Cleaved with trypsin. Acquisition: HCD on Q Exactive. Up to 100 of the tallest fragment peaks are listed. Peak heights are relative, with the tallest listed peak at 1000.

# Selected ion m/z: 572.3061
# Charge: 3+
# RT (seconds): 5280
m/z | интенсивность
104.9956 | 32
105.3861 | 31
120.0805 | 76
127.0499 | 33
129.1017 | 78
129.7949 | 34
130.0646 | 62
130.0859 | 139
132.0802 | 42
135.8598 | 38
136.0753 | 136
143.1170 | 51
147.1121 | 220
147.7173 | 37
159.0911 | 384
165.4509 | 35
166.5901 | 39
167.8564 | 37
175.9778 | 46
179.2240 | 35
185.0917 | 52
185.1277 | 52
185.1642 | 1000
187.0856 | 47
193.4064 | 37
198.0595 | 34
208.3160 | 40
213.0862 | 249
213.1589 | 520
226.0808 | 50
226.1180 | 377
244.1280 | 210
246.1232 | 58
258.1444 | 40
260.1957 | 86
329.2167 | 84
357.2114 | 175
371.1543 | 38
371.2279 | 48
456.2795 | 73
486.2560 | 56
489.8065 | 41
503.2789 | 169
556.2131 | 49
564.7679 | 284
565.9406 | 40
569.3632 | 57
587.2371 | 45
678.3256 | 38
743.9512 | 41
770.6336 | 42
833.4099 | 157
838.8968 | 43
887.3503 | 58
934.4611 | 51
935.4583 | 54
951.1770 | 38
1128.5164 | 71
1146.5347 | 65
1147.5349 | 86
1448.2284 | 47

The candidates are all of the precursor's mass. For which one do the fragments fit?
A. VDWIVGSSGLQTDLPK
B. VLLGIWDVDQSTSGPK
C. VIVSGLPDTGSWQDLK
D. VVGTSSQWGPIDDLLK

The answer is VIVSGLPDTGSWQDLK, option C. In terms of matched b and y ions, the counts are 1 for A, 2 for B, 9 for C and 3 for D.

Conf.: confident, 99%
Explained peaks:
129.10	y1-H2O
130.09	y1-NH3
147.11	y1
159.09	imm W
185.09	internal PD-CO
185.16	a2
213.09	internal PD
213.16	b2
226.12	internal VSG-H2O
244.13	internal VSG
258.14	internal SGL
260.20	y2
357.21	y3-H2O
371.15	internal PDTG
456.28	b5
486.26	y4-NH3
503.28	y4
564.77	y10-H2O(2+)
569.36	b6
833.41	y7
934.46	y8
935.46	y8 iso1
1128.52	y10-H2O
1146.53	y10
1147.53	y10 iso1